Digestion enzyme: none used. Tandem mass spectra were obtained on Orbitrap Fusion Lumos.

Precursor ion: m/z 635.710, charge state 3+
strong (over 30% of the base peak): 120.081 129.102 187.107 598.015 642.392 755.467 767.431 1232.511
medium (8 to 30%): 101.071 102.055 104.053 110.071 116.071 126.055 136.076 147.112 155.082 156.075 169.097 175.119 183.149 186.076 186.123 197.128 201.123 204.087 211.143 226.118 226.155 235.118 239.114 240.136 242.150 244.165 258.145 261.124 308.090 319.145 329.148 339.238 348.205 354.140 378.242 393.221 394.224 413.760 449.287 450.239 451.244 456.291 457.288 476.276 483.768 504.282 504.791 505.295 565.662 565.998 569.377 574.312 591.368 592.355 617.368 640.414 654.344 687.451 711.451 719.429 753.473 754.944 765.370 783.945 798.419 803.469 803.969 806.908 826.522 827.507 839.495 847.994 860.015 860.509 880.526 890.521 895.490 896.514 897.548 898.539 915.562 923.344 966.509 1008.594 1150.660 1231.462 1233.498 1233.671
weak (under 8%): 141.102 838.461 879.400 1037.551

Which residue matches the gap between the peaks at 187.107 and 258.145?
Gap: 71.038 | Match: alanine (A) | Residue mass: 71.037

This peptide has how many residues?
Residue count: 19.

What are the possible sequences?
LPKEDALLQAALGKKAAPA, very high

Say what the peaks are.
Imm-Q at 101.071 | Imm-E at 102.055 | y2-18 at 169.097 | a2 at 183.149 | y2 at 187.107 | b2 at 211.143 | y3-18 at 240.136 | int ALG at 242.150 | y3 at 258.145 | b3 at 339.238 | y8(2+) at 378.242 | y9(2+) at 413.760 | y10(2+) at 449.287 | b9(2+) at 504.791 | b9(2+)+i at 505.295 | y17(3+) at 565.662 | y17(3+)+i at 565.998 | y18(3+) at 598.015 | y7 at 642.392 | b6 at 654.344 | y15(2+) at 719.429 | y8 at 755.467 | b7 at 767.431 | y16(2+) at 783.945 | y9 at 826.522 | y17(2+) at 847.994 | b17(2+) at 860.015 | b8 at 880.526 | y18(2+) at 896.514 | y10 at 897.548 | y11-17 at 1008.594 | b11 at 1150.660